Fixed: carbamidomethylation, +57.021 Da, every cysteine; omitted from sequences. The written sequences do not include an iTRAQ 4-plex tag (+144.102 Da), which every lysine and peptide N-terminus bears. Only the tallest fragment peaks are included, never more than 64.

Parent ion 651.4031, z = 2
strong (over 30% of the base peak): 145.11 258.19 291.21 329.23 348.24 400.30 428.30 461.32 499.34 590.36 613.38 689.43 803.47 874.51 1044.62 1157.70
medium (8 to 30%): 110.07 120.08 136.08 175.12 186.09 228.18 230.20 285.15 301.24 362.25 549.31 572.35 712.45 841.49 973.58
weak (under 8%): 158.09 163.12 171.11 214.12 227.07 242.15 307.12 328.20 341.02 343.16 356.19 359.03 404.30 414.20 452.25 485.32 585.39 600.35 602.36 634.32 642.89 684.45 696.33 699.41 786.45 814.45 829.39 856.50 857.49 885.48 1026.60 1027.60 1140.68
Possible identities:
- LAVANVELGK, probability 99%
Precursor mass error: -3.2 ppm
Intensity explained: 83%
From protein: Dynein axonemal heavy chain 8 (Dnah8, Q91XQ0)
Taxon: Mus musculus
Residues the ladder does not order: none
Labelled peaks: 145.11 intact tag | 158.09 int(AN-28) | 171.11 int(AV) | 186.09 int(AN) | 214.12 int(NV) | 230.20 a1 | 242.15 int(AVA) | 258.19 b1 | 285.15 int(VAN) | 291.21 y1 | 301.24 a2 | 329.23 b2 | 343.16 int(NVE) | 348.24 y2 | 356.19 int(AVAN) | 400.30 a3 | 414.20 int(ANVE) | 428.30 b3 | 461.32 y3 | 499.34 b4 | 572.35 y4-18 | 585.39 a5 | 590.36 y4 | 613.38 b5 | 642.89 p-17^2+ | 684.45 a6 | 689.43 y5 | 712.45 b6 | 786.45 y6-17 | 803.47 y6 | 841.49 b7 | 856.50 y7-18 | 857.49 y7-17 | 874.51 y7 | 973.58 y8 | 1026.60 y9-18 | 1027.60 y9-17 | 1044.62 y9

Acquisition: The sample originates from Mus musculus. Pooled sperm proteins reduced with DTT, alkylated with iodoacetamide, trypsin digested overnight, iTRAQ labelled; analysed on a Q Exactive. The protein sample was treated with trypsin for digestion. Instrument of acquisition: Q Exactive.